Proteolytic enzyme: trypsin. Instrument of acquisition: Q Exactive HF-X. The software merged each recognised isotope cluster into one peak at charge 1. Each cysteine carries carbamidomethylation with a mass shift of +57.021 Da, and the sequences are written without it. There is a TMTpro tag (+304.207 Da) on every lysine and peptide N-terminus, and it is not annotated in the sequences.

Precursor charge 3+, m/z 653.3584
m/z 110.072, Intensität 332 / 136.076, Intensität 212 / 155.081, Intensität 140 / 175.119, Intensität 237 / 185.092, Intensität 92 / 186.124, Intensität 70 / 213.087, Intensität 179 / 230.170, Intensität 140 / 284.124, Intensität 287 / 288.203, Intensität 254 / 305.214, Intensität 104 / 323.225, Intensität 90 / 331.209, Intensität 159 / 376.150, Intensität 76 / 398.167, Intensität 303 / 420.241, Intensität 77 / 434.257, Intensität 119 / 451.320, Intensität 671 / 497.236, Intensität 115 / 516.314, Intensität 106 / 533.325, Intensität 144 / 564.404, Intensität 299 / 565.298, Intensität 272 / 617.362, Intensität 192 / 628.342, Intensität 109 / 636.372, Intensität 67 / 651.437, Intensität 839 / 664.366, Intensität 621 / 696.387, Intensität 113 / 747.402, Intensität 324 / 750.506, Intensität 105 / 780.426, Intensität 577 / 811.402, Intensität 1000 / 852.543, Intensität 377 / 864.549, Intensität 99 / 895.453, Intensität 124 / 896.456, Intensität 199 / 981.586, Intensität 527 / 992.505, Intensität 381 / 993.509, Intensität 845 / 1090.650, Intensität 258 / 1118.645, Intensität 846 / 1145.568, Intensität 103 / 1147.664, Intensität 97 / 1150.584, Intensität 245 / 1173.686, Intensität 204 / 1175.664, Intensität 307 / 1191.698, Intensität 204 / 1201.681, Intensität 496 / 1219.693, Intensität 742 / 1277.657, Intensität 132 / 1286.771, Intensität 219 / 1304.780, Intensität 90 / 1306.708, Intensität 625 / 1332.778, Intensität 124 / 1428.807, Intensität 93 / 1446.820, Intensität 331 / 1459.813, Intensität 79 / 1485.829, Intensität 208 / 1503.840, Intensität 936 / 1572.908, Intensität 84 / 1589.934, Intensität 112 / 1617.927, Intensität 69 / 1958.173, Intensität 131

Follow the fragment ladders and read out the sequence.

The neutral mass calculated from the precursor m/z 653.3584 and charge 3+ is 1957.053 Da.

y series, read from the C-terminus, starting from water plus a proton (19.018):
y1 451.320: +432.302 = K(+304.21)
y2 564.404: +113.084 = L/I
y3 651.437: +87.033 = S
y4 750.506: +99.069 = V
y5 864.549: +114.043 = N
y 1147.664: +283.115 = tentatively P + W, order unknown
Taking the last y ion from MH+ leaves 810.40 = an unread stretch

The b series goes from the N-terminus, and its starting value is a proton (1.007):
b1 434.257: +433.250 = E with the terminal +304.21
b2 565.298: +131.041 = M
b3 664.366: +99.068 = V
b4 811.402: +147.036 = M(+15.99)

From these steps alone: EMVM(ox)[283.115]NVSLK. Mass does not tell L from I, so L stands for either.

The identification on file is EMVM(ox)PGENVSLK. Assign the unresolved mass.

Gap 283.115 -> PGE (283.117)
Whole peptide: calculated 1957.051 Da, measured 1957.053.

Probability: 0.99
Peak assignments: 451.320 -> y1 +K, 564.404 -> y2 +L, 651.437 -> y3 +S, 750.506 -> y4 +V, 864.549 -> y5 +N, 1147.664 -> y8 +PGE, 434.257 -> b1 +E, 565.298 -> b2 +M, 664.366 -> b3 +V, 811.402 -> b4 +M(ox), 747.402 -> b4-CH4SO, 636.372 -> a3, 284.124 -> internal PGE, 398.167 -> internal PGEN, 497.236 -> internal PGENV, 305.214 -> tag ion